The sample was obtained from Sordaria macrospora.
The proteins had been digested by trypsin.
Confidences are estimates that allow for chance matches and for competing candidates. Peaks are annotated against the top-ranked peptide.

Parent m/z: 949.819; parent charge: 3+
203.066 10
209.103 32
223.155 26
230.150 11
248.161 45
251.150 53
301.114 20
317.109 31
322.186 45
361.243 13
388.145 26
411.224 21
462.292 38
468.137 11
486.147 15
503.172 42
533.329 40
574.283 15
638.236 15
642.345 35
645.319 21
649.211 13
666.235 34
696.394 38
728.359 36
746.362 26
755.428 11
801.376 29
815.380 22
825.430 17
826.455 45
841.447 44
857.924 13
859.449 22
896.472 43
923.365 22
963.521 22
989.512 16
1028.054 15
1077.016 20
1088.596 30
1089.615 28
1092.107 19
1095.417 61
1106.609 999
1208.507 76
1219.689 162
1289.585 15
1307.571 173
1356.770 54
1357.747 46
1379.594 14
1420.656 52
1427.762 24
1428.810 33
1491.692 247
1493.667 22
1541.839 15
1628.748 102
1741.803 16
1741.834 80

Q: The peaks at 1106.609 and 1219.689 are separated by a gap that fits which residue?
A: Observed difference: 113.080. Matching residue: leucine or isoleucine (L/I). Residue mass: 113.084.

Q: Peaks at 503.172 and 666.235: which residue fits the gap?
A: The distance between the peaks is 163.063, which fits the residue mass of tyrosine (Y), 163.063.

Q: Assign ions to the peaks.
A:
203.07	b2
209.10	int(AH)
223.16	int(HL-CO)
230.15	y2-H2O
248.16	y2
251.15	int(HL)
301.11	int(DNA)
317.11	b3
322.19	int(IAH)
361.24	y3
388.15	b4
411.22	int(PIAE)
462.29	y4
486.15	b5-NH3
503.17	b5
533.33	y5
574.28	int(PIAEY)
638.24	a6
645.32	int(PIAEYA)
649.21	b6-NH3
666.24	b6
696.39	y6
825.43	y7
896.47	y8
923.37	b8
1088.60	y10-H2O
1095.42	b10
1106.61	y10
1208.51	b11
1219.69	y11
1307.57	b12
1420.66	b13
1491.69	b14
1628.75	b15
1741.83	b16

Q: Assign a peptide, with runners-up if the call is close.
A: SDNADYKEGDLVIAHLPIAEYATLTK - very high

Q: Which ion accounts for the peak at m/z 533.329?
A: The peak at m/z 533.329 is y5: the last 5 residues (ATLTK), charge 1+.